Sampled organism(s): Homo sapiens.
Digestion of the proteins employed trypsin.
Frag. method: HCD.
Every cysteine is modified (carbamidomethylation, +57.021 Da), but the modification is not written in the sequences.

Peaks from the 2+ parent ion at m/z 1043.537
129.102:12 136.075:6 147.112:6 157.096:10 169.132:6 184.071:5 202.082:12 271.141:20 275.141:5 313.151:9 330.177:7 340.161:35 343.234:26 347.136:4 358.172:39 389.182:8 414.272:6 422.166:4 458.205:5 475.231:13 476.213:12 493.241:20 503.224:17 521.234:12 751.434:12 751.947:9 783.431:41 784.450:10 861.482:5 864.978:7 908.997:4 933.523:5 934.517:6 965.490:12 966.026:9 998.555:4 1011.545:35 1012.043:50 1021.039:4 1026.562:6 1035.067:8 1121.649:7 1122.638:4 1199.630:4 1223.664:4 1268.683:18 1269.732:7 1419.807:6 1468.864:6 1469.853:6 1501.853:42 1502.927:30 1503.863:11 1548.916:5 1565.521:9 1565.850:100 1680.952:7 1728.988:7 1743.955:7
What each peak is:
mz,ion
129.10,a2
136.08,imm(Y)
147.11,y1
157.10,b2
184.07,int. NS-H2O
202.08,int. NS
271.14,b3
330.18,a4
340.16,b4-H2O
343.23,y3
358.17,b4
414.27,y4
493.24,a5
503.22,b5-H2O
521.23,b5
751.43,y14-CH4SO^2
783.43,y14^2
965.49,b9
1011.55,prec-CH4SO^2
1012.04,prec-CH4SO^2 13C
1268.68,y11
1501.85,y14-CH4SO
1565.85,y14
First choice: GVNSYPSLFIFRSGM[Oxidation]APVK, 99%
Formula: C96H148N24O26S
Theoretical neutral mass: 2085.0717 Da
Intensity explained: 67%
Bond coverage: 9 of 18
Protein: DnaJ homolog subfamily C member 10 (DNAJC10, Q8IXB1)
Protein positions: 197-215
Order not fixed by the main ion series: G1-V2, P6-L8, I10-M15, P17-V18